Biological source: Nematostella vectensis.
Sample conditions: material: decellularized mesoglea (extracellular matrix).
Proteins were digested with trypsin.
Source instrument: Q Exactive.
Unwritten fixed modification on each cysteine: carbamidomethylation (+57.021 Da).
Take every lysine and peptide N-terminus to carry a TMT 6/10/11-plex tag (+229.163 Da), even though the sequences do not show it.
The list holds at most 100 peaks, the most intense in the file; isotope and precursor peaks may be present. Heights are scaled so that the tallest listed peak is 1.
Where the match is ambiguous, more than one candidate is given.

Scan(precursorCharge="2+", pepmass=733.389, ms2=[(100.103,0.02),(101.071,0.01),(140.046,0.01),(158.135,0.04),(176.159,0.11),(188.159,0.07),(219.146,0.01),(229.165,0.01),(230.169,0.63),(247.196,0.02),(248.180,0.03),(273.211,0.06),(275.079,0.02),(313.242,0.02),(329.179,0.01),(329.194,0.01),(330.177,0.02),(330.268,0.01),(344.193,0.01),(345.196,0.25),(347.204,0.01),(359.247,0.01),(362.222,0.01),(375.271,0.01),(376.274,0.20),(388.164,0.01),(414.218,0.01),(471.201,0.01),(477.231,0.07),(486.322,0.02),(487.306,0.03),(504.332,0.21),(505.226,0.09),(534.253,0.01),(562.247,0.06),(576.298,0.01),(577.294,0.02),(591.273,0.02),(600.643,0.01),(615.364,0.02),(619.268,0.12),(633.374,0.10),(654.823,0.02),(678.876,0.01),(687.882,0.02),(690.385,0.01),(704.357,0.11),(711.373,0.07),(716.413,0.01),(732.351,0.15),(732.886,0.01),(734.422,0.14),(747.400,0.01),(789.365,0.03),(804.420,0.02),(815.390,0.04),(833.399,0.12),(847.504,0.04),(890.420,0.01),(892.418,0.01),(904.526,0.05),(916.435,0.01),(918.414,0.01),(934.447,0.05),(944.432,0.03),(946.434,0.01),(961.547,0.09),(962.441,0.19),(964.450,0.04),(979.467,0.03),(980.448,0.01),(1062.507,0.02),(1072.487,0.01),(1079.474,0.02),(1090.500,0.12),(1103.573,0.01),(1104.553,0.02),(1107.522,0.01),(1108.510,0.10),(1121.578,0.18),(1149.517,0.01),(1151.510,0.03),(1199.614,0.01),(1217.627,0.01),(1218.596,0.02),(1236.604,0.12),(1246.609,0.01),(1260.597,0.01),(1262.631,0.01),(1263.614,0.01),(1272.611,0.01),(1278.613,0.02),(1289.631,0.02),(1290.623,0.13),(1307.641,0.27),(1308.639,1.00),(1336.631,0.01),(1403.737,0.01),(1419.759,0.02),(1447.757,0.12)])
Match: DCGGLTEQK
Confidence: high, 99%
Lower-ranked matches: none
PTMs: only the fixed ones | Matched intensity: 47% | Neutral mass: 1464.763 Da | Residues the ladder does not order: L5-T6
Labelled peaks: Imm-Q (101.071), intact tag (230.169), internal CGG (275.079), internal GGLT (329.179), b1 (345.196), y1-NH3 (359.247), y1 (376.274), internal CGGL (388.164), a2 (477.231), y2-H2O (486.322), y2-NH3 (487.306), y2 (504.332), b2 (505.226), a3 (534.253), b3 (562.247), a4 (591.273), y3-H2O (615.364), b4 (619.268), y3 (633.374), y4-H2O (716.413), b6-H2O (815.390), b6 (833.399), y5 (847.504), y6 (904.526), a7 (934.447), b7-H2O (944.432), y7 (961.547), b7 (962.441), a8 (1062.507), b8-H2O (1072.487), b8 (1090.500), y8-H2O (1103.573), y8-NH3 (1104.553), y8 (1121.578)